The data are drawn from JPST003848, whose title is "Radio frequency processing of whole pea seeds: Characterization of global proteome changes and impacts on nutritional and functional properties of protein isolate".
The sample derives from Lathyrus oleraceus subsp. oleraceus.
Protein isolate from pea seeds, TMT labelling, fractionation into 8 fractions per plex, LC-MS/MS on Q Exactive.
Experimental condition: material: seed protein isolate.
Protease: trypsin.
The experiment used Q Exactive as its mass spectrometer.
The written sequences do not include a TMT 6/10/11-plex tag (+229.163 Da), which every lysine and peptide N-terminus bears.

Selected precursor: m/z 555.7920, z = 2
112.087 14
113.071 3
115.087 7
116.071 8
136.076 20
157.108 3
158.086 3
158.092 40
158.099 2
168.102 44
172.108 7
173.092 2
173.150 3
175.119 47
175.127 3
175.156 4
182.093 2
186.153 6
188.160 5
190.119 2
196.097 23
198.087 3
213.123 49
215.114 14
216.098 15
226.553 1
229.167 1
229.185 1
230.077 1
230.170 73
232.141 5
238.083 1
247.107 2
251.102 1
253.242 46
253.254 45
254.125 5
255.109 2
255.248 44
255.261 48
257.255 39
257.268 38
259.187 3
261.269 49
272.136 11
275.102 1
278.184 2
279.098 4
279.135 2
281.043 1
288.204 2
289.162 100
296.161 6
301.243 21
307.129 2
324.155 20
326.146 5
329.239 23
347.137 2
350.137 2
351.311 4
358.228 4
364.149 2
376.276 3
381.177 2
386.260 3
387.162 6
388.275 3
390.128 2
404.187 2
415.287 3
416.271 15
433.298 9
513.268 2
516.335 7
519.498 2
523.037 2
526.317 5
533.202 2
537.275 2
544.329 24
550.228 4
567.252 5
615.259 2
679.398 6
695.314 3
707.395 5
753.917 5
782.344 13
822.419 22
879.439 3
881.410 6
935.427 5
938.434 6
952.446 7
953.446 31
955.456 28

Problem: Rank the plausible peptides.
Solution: VSQYDGGR
How sure: very high, 99%

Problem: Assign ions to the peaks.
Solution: 175.119 y1, 232.141 y2, 289.162 y3, 404.187 y4, 567.252 y5, 695.314 y6, 782.344 y7, 329.239 b1, 416.271 b2, 544.329 b3, 707.395 b4, 822.419 b5, 879.439 b6, 157.108 y1-H2O, 158.092 y1-NH3, 215.114 y2-NH3, 272.136 y3-NH3, 387.162 y4-NH3, 550.228 y5-NH3, 526.317 b3-H2O, 301.243 a1, 388.275 a2, 516.335 a3, 679.398 a4, 230.077 internal DGG, 112.087 immonium R-NH3, 136.076 immonium Y, 230.170 tag ion

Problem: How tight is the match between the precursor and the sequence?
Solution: The error is +2.4 ppm, given a calculated m/z of 555.7907.

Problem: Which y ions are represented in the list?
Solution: y1, y2, y3, y4, y5, y6 and y7.

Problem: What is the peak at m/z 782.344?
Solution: m/z 782.344 is assigned as y7, that is, the last 7 residues (SQYDGGR), charge 1+.

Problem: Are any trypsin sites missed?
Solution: The peptide contains none.